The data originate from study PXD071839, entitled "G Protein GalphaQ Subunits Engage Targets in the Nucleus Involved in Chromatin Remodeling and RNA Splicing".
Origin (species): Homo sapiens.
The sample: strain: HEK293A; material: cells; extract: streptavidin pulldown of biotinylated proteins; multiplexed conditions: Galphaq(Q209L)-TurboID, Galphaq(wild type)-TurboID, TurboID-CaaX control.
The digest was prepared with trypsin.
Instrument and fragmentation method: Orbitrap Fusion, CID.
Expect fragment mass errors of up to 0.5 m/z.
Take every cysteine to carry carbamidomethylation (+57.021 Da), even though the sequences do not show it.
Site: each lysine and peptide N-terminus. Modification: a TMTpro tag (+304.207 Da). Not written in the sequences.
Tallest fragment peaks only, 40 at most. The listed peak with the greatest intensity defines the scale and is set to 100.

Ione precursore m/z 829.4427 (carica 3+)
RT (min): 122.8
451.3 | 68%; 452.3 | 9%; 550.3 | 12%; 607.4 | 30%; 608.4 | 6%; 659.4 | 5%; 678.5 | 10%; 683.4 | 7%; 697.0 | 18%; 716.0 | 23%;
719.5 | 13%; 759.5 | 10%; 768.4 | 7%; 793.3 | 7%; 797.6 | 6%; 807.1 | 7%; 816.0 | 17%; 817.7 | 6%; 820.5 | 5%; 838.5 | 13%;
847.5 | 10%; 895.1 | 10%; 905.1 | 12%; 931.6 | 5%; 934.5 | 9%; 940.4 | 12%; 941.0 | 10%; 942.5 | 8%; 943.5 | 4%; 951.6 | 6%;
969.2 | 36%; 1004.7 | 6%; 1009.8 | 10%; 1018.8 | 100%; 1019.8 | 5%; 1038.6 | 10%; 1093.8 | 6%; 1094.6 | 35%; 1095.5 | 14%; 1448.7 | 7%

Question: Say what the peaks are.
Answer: [(1018.8, "b17++"), (451.3, "y1+"), (969.2, "b16++"), (1094.6, "b7+"), (607.4, "y3+"), (716.0, "b11-H2O++"), (697.0, "y11++"), (816.0, "b13-H2O++"), (1095.5, "b7+ isotope"), (719.5, "b4+"), (838.5, "y5+"), (550.3, "y2+"), (940.4, "b15++"), (905.1, "b14++"), (678.5, "y4+"), (1038.6, "y7+"), (759.5, "b12-H2O++"), (847.5, "b5+"), (1009.8, "b17-H2O++"), (452.3, "y1+ isotope"), (934.5, "b6+"), (1448.7, "b11+"), (951.6, "y6+"), (608.4, "y3+ isotope"), (659.4, "b10-H2O++"), (931.6, "b15-H2O++")]

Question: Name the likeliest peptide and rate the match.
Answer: DSLVQSCPGSLSLCAGVK (0.99)

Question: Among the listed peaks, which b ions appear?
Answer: b4, b5, b6, b7, b11, b14, b15, b16 and b17.